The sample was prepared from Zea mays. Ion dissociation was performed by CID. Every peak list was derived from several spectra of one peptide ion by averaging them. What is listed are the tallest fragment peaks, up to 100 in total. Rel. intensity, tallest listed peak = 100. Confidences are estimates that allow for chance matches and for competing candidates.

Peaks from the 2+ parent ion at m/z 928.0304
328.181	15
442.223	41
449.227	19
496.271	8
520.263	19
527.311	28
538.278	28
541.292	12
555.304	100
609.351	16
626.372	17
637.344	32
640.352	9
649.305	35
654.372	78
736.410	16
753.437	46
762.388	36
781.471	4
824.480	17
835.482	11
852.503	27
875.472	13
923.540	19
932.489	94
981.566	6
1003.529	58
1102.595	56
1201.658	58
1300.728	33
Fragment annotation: y4 449.23, y5 520.26, y6 649.31, y7 762.39, y8 875.47, y9 932.49, y10 1003.53, y11 1102.60, y12 1201.66, y13 1300.73, b3 328.18, b4 442.22, b5 555.30, b6 654.37, b7 753.44, b8 852.50, b9 923.54, b5-17 538.28, b6-17 637.34, b7-17 736.41, b8-17 835.48, a5 527.31, a6 626.37
Candidates:
1. DLVNLVVVAGLLEASQSK | high, 99%
Formula: C82H143N21O27
Intensity explained: 92%
Stretches of unproven order: D1-V3, S15-K18